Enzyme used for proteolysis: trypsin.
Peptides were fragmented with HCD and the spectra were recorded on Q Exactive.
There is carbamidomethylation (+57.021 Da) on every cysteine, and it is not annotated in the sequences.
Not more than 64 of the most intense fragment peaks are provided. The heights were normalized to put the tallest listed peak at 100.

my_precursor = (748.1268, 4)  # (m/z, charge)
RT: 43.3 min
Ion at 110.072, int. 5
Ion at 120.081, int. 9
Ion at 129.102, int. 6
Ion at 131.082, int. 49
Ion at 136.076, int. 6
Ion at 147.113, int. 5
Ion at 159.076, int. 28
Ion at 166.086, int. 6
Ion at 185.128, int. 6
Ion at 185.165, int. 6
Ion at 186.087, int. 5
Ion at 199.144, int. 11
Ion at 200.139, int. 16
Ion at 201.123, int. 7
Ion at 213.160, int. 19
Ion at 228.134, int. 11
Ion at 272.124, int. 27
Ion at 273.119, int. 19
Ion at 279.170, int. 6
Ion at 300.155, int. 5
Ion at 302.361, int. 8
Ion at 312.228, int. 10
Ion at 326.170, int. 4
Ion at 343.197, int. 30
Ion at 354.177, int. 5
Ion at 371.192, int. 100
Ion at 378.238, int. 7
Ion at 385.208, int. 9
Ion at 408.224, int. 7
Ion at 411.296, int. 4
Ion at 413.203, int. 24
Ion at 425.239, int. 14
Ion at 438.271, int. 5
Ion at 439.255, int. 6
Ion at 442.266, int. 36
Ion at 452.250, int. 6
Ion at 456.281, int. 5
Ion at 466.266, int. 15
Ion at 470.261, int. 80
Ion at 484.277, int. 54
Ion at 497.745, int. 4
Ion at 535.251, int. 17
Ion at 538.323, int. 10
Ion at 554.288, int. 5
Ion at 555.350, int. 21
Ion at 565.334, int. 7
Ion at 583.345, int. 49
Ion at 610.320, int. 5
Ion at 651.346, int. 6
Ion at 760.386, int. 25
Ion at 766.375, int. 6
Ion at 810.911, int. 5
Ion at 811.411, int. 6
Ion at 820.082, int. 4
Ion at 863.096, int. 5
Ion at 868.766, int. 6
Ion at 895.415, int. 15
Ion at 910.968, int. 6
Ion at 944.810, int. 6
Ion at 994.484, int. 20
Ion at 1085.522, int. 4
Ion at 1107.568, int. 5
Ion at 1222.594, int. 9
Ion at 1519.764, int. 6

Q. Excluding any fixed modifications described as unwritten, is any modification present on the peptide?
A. Modifications to report: none.

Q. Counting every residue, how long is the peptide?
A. Its length is 26 residues.

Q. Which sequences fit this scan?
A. SANLEQFEHISLTPSLDIVEDKDNFK
Match probability: 0.99

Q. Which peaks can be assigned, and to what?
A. 110.07 = imm. H | 120.08 = imm. F | 129.10 = y1-H2O | 131.08 = a2 | 147.11 = y1 | 159.08 = b2 | 273.12 = b3 | 371.19 = int(LEQ) | 408.22 = y3 | 413.20 = int(PSLD) | 497.75 = y8²⁺ | 554.29 = y9²⁺ | 651.35 = y5 | 760.39 = y13²⁺ | 766.38 = y6 | 810.91 = y14²⁺ | 811.41 = y14²⁺ 13C | 868.77 = y22³⁺ | 895.42 = y7 | 910.97 = y16²⁺ | 994.48 = y8 | 1107.57 = y9 | 1222.59 = y10 | 1519.76 = y13